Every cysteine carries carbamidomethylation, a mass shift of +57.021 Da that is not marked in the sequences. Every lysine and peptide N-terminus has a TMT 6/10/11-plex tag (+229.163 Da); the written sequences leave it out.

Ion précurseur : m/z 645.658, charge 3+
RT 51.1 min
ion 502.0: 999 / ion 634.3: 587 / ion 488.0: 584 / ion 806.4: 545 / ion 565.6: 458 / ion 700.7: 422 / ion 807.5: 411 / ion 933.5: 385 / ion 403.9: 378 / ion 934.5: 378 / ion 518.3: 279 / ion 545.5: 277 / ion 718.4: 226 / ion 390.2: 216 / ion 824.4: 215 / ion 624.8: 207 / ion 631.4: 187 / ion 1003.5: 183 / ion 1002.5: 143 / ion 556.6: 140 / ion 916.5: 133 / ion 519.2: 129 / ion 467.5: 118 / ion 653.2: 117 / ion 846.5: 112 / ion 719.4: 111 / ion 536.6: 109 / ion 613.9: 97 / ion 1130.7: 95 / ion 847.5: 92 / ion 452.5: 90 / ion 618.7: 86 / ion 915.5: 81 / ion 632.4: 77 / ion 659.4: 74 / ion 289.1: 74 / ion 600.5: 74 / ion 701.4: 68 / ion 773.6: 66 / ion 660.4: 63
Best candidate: WENM[+15.9949]PVSQSLQTNR (0.99)
Modifications: oxidation on M4
Calculated monoisotopic mass: 1933.9519 Da
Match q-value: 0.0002
Source protein: Vacuolar protein-sorting-associated protein 36 (VPS36, Q86VN1)
Protein positions: 131-144
Neutral mass: 1933.952 Da
Residues whose order the peaks leave open: W1-N3, N13-R14
Labelled peaks:
ion 502.0: 999 ? / ion 634.3: 587 ? / ion 488.0: 584 ? / ion 806.4: 545 b4 / ion 565.6: 458 y10^2 / ion 700.7: 422 ? / ion 807.5: 411 ? / ion 933.5: 385 y8 / ion 403.9: 378 b4^2 / ion 934.5: 378 ? / ion 518.3: 279 y4 / ion 545.5: 277 b7^2 / ion 718.4: 226 y6 / ion 390.2: 216 y3 / ion 824.4: 215 b12^2 / ion 624.8: 207 ? / ion 631.4: 187 y5 / ion 1003.5: 183 ? / ion 1002.5: 143 b6 / ion 556.6: 140 ? / ion 916.5: 133 y8-NH3 / ion 519.2: 129 y4+i / ion 467.5: 118 y8^2 / ion 653.2: 117 b9^2 / ion 846.5: 112 y7 / ion 719.4: 111 y6+i / ion 536.6: 109 ? / ion 613.9: 97 ? / ion 1130.7: 95 ? / ion 847.5: 92 ? / ion 452.5: 90 b5^2 / ion 618.7: 86 ? / ion 915.5: 81 y8-H2O / ion 632.4: 77 y5+i / ion 659.4: 74 b3 / ion 289.1: 74 y2 / ion 600.5: 74 b8-H2O^2 / ion 701.4: 68 y6-NH3 / ion 773.6: 66 b11^2 / ion 660.4: 63 ?

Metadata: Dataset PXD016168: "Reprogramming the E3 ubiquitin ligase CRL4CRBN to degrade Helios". Taxonomy: Homo sapiens. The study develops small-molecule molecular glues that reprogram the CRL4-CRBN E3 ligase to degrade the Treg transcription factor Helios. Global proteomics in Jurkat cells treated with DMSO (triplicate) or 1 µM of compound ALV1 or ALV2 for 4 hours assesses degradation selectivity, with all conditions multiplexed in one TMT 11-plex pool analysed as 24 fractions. The sample: run type: fraction series; strain: Jurkat; material: cells; health: T-cell acute lymphoblastic leukemia cell line; time: 4 hours; tmt channels: vehicle (DMSO) x3, ALV1 1 µM, ALV2 1 µM; fraction: 9. Digestion: trypsin. Spectra were acquired by CID fragmentation; the instrument was Orbitrap Fusion Lumos. Expect fragment mass errors of up to 0.5 m/z.